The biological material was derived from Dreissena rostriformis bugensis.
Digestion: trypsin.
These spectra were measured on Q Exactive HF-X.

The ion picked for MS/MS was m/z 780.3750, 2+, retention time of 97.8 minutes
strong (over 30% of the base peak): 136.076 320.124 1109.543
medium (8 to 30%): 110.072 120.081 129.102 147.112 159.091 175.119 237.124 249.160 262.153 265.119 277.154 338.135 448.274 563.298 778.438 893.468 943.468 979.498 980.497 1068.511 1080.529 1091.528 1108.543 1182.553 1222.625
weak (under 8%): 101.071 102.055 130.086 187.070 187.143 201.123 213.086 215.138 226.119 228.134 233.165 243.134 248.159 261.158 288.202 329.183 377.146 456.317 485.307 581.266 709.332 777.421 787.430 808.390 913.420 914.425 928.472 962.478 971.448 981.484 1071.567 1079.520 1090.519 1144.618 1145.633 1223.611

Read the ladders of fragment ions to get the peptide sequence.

The precursor ion (m/z 780.3750, charge 2+) has a neutral mass of 1558.735 Da.

Reading the y ions from the C-terminus, with water plus a proton (19.018) as the start:
y1 175.119: +156.101 = R
y2 262.153: +87.034 = S
y(n) 581.266: +319.113 = an open gap
y(n) 709.332: +128.066 = Q
y(n) 808.390: +99.058 = V
y(n) 971.448: +163.058 = Y
y(n) 1068.511: +97.063 = P
y(n) 1182.553: +114.042 = N
Difference between MH+ and the last y ion: 377.19 = an open gap

b series, N-terminal end first, starting from the mass of a proton (1.007):
b2 265.119: +264.112 = tentatively T + Y, order unknown
b(n) 979.498: +714.379 = an open gap

Between the cleavages of b 265.119 and y 1182.553, by the precursor mass: 113.08 = L/I

Reading, N- to C-terminus: {264.112}LNPYVQ{319.113}SR (unresolved stretches are given as masses). Each L may be isoleucine.

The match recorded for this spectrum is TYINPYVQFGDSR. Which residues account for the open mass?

- TY: calculated 264.111, observed 264.112
- FGD: calculated 319.117, observed 319.113
Calculated mass 1558.742 Da; observed 1558.735 Da.

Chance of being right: 98%
Peak assignments:
- imm. Q, 101.071
- imm. F, 120.081
- imm. Y, 136.076
- y1, 175.119
- internal IN, 228.134
- a2, 237.124
- internal YI-CO, 249.160
- y2, 262.153
- b2, 265.119
- internal YI, 277.154
- internal FGD, 320.124
- y5, 581.266
- y6, 709.332
- y7, 808.390
- b8-NH3, 962.478
- y8, 971.448
- b8, 979.498
- y9, 1068.511
- b9-H2O, 1108.543
- b9-NH3, 1109.543
- y10, 1182.553